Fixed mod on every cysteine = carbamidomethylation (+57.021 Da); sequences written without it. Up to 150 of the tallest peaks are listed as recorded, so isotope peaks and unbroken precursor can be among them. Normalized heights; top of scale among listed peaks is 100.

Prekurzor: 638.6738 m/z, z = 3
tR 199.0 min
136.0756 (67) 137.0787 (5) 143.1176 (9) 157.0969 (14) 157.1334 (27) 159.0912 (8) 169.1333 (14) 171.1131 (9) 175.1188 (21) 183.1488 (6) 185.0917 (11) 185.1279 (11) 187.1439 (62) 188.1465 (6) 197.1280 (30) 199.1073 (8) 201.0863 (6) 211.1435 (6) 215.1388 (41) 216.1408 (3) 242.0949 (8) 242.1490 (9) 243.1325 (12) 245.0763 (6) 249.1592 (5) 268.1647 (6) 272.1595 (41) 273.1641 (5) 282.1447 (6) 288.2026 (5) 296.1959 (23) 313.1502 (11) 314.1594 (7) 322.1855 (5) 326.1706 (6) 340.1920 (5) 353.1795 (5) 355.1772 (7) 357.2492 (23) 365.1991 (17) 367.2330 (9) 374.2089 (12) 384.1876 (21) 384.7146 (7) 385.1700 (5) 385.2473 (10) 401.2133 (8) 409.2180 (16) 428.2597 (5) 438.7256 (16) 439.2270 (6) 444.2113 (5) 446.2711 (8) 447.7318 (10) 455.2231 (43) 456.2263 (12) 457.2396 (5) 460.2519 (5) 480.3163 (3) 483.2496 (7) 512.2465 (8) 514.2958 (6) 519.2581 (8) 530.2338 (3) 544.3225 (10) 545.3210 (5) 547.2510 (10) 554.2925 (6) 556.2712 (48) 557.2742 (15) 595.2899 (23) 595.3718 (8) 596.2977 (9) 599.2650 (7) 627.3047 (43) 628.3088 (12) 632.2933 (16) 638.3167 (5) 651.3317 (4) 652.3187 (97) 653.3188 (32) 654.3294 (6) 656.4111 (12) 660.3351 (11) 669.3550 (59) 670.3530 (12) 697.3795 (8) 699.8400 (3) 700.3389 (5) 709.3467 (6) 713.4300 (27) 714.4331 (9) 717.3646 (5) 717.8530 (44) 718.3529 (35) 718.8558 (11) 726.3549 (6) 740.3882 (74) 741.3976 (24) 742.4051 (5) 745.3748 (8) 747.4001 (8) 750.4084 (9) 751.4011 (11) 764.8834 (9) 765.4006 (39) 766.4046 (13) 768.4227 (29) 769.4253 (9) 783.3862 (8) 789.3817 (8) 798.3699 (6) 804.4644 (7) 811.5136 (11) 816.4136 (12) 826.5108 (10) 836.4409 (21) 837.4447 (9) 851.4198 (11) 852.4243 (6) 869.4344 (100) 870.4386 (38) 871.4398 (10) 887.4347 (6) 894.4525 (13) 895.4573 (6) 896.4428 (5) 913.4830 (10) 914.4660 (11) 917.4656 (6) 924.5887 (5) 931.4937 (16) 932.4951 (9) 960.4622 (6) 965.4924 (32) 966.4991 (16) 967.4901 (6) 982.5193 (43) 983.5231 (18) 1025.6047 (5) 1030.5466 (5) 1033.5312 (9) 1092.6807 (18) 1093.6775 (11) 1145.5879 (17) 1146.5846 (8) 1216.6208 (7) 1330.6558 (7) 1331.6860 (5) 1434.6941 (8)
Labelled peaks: 175.1188 is y1+ +R | 322.1855 is y2+ +F | 409.2180 is y3+ +S | 595.2899 is y4+ +W | 652.3187 is y5+ +G | 765.4006 is y6+ +L | 836.4409 is y7+ +A | 965.4924 is y8+ +E | 483.2496 is y8++ | 1434.6941 is y13+ | 717.8530 is y13++ | 185.1279 is b2+ +AI | 480.3163 is b5+ +PVV | 747.4001 is y6-H2O+ | 709.3467 is y13-NH3++ | 913.4830 is y17-NH3++ | 656.4111 is b7-H2O+ | 157.1334 is a2+ | 242.1490 is ALG internal | 282.1447 is PPS internal | 296.1959 is PVV internal | 599.2650 is PPSSTE internal | 159.0912 is imm(W) | 596.2977 is y4+ 13C | 653.3188 is y5+ 13C | 718.3529 is y13++ 13C | 718.8558 is y13++ 13C2 | 766.4046 is y6+ 13C | 837.4447 is y7+ 13C | 966.4991 is y8+ 13C
Potential peptides:
* AIPVVPPSSTEALGWSFR - 99%
Calculated monoisotopic mass: 1913.0047 Da | Backbone bonds with an ion: 10 of 17 | Neutral mass: 1913.000 Da | Order not fixed by the main ion series: A1-I2, P3-V5, P6-T10

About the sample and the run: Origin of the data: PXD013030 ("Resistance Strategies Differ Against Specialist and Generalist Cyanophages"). Recorded for this sample: organism: Synechococcus; treatment: uninfected. Digestion: trypsin. Instrument: Q Exactive, HCD.